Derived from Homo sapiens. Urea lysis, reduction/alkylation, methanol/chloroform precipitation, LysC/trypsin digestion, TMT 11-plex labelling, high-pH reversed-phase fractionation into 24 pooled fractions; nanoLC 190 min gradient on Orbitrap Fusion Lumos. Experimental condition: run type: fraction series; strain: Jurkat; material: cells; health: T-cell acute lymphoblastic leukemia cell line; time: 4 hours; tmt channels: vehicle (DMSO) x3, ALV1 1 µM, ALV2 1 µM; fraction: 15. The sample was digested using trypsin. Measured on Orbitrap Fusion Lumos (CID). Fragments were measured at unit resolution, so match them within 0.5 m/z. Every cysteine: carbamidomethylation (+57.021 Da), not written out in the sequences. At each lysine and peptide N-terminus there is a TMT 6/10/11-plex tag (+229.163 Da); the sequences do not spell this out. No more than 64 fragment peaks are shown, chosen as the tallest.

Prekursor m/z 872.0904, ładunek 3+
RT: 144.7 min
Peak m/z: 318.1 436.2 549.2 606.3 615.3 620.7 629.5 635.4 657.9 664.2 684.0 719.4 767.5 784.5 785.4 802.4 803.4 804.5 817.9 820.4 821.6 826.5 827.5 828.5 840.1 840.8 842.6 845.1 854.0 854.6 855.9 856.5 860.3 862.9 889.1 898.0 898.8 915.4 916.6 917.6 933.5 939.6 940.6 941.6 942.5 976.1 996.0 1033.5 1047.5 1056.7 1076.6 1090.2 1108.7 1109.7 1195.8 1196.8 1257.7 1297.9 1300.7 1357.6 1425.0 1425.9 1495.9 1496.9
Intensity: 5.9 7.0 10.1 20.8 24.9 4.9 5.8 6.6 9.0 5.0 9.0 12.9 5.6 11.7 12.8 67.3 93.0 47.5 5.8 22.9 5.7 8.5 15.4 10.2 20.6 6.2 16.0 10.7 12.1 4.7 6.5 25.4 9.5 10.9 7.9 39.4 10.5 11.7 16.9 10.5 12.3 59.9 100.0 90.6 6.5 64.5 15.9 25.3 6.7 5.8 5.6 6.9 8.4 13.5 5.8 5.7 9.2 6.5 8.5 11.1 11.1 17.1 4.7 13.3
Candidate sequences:
  AQWPQSEDEGPLNLTLDSDGGR | 90%
Modifications: only the fixed ones
Matched intensity: 43%
Bonds covered: 9 of 21
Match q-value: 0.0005
Organism: Homo sapiens
Residues the ladder does not order: A1-W3, P4-E7, D8-E9, P11-L12, D17-R22
Assigned peaks: y6 = 606.3, y7 = 719.4, y8 = 820.4, y9 = 933.5, y10 = 1047.5, y12 = 1257.7, y12 2+ = 629.5, y13 2+ = 657.9, b3 = 615.3, b7 = 1056.7, b9 = 1300.7, b10 = 1357.6, b12 2+ = 784.5, b14 2+ = 898.0, y8-H2O = 802.4, y8-NH3 = 803.4, y9-H2O = 915.4, b14-H2O 2+ = 889.1, b15-H2O 2+ = 939.6, b16-H2O 2+ = 996.0, y8-NH3 isotope = 804.5